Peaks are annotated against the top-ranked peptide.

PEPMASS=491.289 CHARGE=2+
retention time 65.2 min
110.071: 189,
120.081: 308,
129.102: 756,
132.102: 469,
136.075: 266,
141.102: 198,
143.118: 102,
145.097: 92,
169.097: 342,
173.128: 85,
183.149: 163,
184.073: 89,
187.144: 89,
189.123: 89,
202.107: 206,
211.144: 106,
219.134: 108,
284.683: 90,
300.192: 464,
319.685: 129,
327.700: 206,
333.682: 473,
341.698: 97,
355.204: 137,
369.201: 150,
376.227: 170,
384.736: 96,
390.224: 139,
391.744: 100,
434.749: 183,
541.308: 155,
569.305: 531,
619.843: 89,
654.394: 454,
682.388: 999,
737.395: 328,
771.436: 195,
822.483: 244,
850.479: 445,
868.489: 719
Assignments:
132.102,y1 +L
300.192,y3 +PA
771.436,y7
868.489,y8 +P
434.749,y8^2
211.144,b2 +LP
569.305,b5 +DRS
682.388,b6 +L
341.698,b6^2
390.224,b7^2 +P
850.479,b8 +A
183.149,a2
541.308,a5
654.394,a6
822.483,a8
141.102,int. PA-CO
169.097,int. PA
Sequences that fit: {"LPDRSLPAL": 0.99}
Modified residues: none; Formula: C44H76N12O13; Share of listed intensity explained: 58%; Bond coverage: 6 of 8; Protein match: Protein IWS1 homolog (IWS1, Q96ST2); Residues: 623-631; Neutral mass: 980.563 Da; Residues the ladder does not order: D3-S5

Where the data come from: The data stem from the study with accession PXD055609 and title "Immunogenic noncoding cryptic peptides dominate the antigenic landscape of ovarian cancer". Source species: Homo sapiens. Experimental condition: clinical group: metastatic ovarian cancer; extract: HLA class I immunopeptidome. The samples were not digested with a protease. Which instrument and fragmentation? Orbitrap Eclipse and HCD.